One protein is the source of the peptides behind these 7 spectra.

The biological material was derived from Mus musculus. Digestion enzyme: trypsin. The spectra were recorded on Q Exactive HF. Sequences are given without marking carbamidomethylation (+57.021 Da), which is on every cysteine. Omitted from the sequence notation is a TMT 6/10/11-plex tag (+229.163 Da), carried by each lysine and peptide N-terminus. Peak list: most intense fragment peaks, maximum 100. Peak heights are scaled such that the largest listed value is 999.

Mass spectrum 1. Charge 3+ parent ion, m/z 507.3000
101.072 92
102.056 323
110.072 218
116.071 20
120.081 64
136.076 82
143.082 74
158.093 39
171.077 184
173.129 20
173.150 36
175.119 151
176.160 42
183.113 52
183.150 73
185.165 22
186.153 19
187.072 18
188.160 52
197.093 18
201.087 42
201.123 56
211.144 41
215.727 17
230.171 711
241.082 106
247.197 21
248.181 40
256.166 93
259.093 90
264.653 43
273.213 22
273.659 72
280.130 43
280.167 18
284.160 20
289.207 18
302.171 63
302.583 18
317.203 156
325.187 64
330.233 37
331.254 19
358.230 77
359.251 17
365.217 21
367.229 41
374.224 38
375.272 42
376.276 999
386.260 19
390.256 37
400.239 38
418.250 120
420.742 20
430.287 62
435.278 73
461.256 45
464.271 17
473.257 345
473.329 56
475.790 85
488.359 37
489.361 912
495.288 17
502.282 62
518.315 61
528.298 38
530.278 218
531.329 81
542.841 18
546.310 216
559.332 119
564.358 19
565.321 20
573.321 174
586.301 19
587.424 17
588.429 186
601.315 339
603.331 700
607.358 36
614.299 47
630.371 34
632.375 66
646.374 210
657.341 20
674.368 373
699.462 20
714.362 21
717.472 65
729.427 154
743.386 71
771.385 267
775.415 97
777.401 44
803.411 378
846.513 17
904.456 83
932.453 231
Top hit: STQGAEEVLK (confidence 0.99)
Annotated peaks: 376.276 y1; 489.361 y2; 230.171 tag ion; 603.331 b4; 803.411 b6; 674.368 b5; 102.056 immonium E; 932.453 b7; 546.310 b3; 646.374 a5; 588.429 y3; 317.203 b1; 418.250 b2; 241.082 internal-EE-H2O; 775.415 a6; 101.072 immonium Q; 259.093 internal-EE; 904.456 a7; 717.472 y4; 518.315 a3; 201.087 internal-AE; 400.239 b2-H2O; 528.298 b3-H2O; 390.256 a2; 699.462 y4-H2O; 657.341 b5-NH3; 586.301 b4-NH3; 289.207 a1; 359.251 y1-NH3; 846.513 y5

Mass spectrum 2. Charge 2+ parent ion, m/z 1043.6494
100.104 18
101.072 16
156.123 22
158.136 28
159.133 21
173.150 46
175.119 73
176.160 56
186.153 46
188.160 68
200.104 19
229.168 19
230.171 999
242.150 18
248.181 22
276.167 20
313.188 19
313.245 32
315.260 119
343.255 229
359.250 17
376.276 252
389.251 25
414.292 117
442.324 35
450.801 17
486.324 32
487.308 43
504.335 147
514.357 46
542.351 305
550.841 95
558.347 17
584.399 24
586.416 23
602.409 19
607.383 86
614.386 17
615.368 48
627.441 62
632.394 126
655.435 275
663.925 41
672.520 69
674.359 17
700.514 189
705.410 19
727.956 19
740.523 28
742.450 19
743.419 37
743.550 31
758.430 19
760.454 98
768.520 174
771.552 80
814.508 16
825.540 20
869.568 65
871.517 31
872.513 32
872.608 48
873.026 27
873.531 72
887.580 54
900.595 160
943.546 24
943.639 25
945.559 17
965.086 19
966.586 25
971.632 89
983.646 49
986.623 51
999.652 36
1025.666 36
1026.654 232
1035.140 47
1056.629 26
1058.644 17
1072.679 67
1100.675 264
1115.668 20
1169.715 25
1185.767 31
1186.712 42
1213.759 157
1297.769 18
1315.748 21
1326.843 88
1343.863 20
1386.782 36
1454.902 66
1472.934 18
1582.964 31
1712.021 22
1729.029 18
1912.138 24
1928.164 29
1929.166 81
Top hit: LKAEAELLQQQK (confidence 0.99)
Annotated peaks: 230.171 tag ion; 1100.675 b6; 376.276 y1; 343.255 b1; 700.514 b2; 900.595 b4; 1213.759 b7; 504.335 y2; 632.394 y3; 315.260 a1; 760.454 y4; 550.841 b6(2+); 971.632 b5; 1326.843 b8; 607.383 b7(2+); 771.552 b3; 873.531 y5; 672.520 a2; 1072.679 a6; 1454.902 b9; 986.623 y6; 615.368 y3-NH3; 1035.140 parent-NH3(2+); 487.308 y2-NH3; 1186.712 y8; 663.925 b8(2+); 1386.782 y10; 486.324 y2-H2O; 743.550 a3; 1582.964 b10; 1185.767 a7; 943.639 a5; 1315.748 y9; 1115.668 y7; 727.956 b9(2+); 242.150 internal-LQ; 614.386 y3-H2O; 558.347 internal-KAE; 359.250 y1-NH3; 101.072 immonium Q

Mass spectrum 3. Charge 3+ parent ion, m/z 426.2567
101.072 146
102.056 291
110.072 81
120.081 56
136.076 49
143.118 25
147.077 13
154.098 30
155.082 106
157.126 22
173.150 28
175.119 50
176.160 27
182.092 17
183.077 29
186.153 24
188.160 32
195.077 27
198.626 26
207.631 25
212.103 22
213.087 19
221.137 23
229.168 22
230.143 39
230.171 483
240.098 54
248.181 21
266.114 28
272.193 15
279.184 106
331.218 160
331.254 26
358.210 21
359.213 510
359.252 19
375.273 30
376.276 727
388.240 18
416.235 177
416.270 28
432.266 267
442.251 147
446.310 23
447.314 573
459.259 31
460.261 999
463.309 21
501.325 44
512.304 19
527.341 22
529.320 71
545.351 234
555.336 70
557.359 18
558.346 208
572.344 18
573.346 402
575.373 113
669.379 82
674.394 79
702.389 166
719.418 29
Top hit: ETLEQAK (confidence 0.99)
Annotated peaks: 460.261 b2; 376.276 y1; 447.314 y2; 359.213 b1; 230.171 tag ion; 573.346 b3; 102.056 immonium E; 432.266 a2; 545.351 a3; 558.346 y3-NH3; 702.389 b4; 331.218 a1; 442.251 b2-H2O; 101.072 immonium Q; 575.373 y3; 674.394 a4; 555.336 b3-H2O; 359.252 y1-NH3; 557.359 y3-H2O

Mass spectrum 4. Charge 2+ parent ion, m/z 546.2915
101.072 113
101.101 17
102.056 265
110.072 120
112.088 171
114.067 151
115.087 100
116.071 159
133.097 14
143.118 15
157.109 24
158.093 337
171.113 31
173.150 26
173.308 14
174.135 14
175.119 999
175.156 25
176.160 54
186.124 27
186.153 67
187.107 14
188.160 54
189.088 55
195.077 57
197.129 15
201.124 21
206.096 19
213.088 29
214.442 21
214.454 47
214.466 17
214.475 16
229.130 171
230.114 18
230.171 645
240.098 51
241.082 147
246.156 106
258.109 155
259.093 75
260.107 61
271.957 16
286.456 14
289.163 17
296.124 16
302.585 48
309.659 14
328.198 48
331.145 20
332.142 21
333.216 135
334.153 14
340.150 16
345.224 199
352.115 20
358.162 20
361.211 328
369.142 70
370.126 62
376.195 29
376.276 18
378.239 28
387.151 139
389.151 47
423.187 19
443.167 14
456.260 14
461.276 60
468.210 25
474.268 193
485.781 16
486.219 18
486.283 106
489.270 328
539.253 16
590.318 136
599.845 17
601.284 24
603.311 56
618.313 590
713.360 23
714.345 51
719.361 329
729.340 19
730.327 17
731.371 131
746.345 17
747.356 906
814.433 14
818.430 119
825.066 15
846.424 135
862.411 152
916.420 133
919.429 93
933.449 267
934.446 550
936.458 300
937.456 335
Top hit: MQEEVAR (confidence 0.99)
Annotated peaks: 175.119 y1; 747.356 b4; 230.171 tag ion; 618.313 b3; 158.093 y1-NH3; 719.361 a4; 361.211 b1; 489.270 b2; 102.056 immonium E; 345.224 y3; 474.268 y4; 112.088 immonium R-NH3; 229.130 y2-NH3; 258.109 internal-QE; 241.082 internal-EE-H2O; 387.151 internal-QEE; 590.318 a3; 333.216 a1; 846.424 b5; 731.371 y6; 818.430 a5; 101.072 immonium Q; 246.156 y2; 259.093 internal-EE; 369.142 internal-QEE-H2O; 461.276 a2; 603.311 y5; 240.098 internal-QE-H2O; 714.345 y6-NH3; 328.198 y3-NH3; 171.113 internal-VA; 157.109 y1-H2O; 601.284 b3-NH3; 713.360 y6-H2O; 358.162 internal-EEV; 729.340 b4-H2O; 230.114 internal-QE-CO; 486.219 internal-QEEV; 730.327 b4-NH3; 340.150 internal-EEV-H2O; 143.118 internal-VA-CO; 456.260 y4-H2O

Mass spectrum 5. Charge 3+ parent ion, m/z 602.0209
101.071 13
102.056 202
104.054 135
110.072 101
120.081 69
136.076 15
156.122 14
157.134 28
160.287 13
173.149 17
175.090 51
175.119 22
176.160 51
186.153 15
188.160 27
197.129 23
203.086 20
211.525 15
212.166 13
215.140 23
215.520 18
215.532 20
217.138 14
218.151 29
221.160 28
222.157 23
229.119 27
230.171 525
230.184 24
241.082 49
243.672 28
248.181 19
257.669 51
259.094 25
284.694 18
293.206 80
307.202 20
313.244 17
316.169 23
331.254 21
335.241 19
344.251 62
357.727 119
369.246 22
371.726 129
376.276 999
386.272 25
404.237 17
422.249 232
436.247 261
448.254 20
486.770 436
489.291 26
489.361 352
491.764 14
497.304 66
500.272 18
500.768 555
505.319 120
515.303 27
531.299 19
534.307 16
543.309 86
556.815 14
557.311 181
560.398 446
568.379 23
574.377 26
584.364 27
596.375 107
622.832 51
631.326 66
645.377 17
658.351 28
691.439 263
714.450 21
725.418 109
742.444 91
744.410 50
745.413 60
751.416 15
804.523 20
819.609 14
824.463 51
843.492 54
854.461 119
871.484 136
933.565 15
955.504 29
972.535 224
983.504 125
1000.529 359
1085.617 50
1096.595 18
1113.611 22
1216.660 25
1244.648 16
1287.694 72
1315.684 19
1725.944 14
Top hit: RQVEEEIMALK (confidence 0.99)
Annotated peaks: 376.276 y1; 500.768 b6(2+); 230.171 tag ion; 560.398 y3; 1000.529 b6; 489.361 y2; 691.439 y4; 436.247 b5(2+); 972.535 a6; 102.056 immonium E; 557.311 b7(2+); 871.484 b5; 104.054 immonium M; 371.726 b4(2+); 983.504 b6-NH3; 854.461 b5-NH3; 725.418 b4-NH3; 596.375 b3-NH3; 742.444 b4; 1287.694 a9; 497.304 b2-NH3; 843.492 a5; 257.669 b2(2+); 175.090 internal-MA-CO; 622.832 b8(2+); 1085.617 a7; 241.082 internal-EE-H2O; 658.351 b9(2+); 229.119 internal-VE; 259.094 internal-EE; 1216.660 a8; 386.272 b1; 316.169 internal-IMA; 1113.611 b7; 714.450 a4; 804.523 y5; 203.086 internal-MA; 307.202 b3(2+); 1315.684 b9; 1096.595 b7-NH3; 1244.648 b8; 933.565 y6; 491.764 b6-H2O(2+); 101.071 immonium Q

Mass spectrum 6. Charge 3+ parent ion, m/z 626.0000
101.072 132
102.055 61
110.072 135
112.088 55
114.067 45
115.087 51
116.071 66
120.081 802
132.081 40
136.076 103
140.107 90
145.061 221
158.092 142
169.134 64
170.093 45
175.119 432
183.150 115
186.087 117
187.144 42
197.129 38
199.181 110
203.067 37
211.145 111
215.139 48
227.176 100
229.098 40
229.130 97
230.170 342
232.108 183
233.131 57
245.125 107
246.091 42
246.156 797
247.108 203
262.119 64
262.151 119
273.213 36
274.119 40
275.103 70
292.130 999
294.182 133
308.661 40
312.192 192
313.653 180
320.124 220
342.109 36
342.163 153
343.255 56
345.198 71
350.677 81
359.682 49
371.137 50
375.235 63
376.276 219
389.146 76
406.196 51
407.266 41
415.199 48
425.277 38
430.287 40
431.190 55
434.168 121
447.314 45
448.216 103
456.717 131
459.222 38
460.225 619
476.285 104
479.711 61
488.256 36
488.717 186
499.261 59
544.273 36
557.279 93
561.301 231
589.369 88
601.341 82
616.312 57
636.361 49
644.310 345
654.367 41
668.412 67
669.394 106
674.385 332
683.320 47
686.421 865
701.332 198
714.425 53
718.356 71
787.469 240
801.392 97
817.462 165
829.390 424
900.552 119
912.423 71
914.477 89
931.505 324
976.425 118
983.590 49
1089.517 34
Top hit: DDPSGQM(ox)LLLLSDAR (confidence 0.99)
Annotated peaks: 246.156 y2; 460.225 b2; 175.119 y1; 829.390 b6; 644.310 b4; 230.170 tag ion; 674.385 y6; 787.469 y7; 561.301 y5; 701.332 b5; 158.092 y1-NH3; 101.072 immonium Q; 900.552 y8; 976.425 b7; 448.216 y4; 801.392 a6; 229.130 y2-NH3; 557.279 b3; 345.198 b1; 912.423 b7-CH4SO; 616.312 a4; 431.190 y4-NH3; 112.088 immonium R-NH3; 983.590 y9-CH4SO; 683.320 b5-H2O; 544.273 y5-NH3; 1089.517 b8

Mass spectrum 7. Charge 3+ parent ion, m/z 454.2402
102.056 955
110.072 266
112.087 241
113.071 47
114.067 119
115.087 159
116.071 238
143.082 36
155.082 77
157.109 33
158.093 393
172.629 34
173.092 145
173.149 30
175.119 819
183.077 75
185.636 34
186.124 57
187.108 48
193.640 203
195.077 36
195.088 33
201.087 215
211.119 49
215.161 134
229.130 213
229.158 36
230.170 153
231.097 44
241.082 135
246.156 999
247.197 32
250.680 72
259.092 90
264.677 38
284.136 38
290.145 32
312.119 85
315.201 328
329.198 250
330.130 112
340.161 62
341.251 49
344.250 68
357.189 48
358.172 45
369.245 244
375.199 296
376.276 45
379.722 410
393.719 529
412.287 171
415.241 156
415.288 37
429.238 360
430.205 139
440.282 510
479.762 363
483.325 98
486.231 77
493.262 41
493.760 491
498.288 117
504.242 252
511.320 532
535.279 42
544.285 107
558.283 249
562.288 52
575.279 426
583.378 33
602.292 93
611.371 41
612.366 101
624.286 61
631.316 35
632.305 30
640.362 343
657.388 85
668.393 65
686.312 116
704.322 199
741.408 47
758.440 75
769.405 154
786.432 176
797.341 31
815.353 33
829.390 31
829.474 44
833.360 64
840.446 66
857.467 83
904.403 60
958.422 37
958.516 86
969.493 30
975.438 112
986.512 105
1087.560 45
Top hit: RAAEEAEEAR (confidence 0.99)
Annotated peaks: 246.156 y2; 102.056 immonium E; 175.119 y1; 511.320 b3-NH3; 393.719 b5(2+); 440.282 b2-NH3; 493.760 b7(2+); 575.279 y5; 158.093 y1-NH3; 429.238 b6(2+); 640.362 b4-NH3; 375.199 y3; 504.242 y4; 329.198 b4(2+); 558.283 b8(2+); 112.087 immonium R-NH3; 201.087 internal-AE; 229.130 y2-NH3; 193.640 b1(2+); 704.322 y6; 786.432 b5; 115.087 internal-AA-CO; 769.405 b5-NH3; 230.170 tag ion; 173.092 internal-AE-CO; 241.082 internal-EE-H2O; 686.312 y6-H2O; 330.130 internal-AEE; 975.438 y9; 986.512 b7; 259.092 internal-EE; 958.516 a7; 657.388 b4; 312.119 internal-AEE-H2O; 857.467 b6; 486.231 y4-H2O; 758.440 a5; 183.077 internal-AE-H2O; 840.446 b6-NH3; 833.360 y7; 904.403 y8; 357.189 y3-H2O; 358.172 y3-NH3; 231.097 internal-EE-CO; 829.474 a6; 264.677 b3(2+); 229.158 b2(2+); 143.082 internal-AA; 157.109 y1-H2O; 815.353 y7-H2O; 969.493 b7-NH3

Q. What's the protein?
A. Plectin (Plec, Q9QXS1).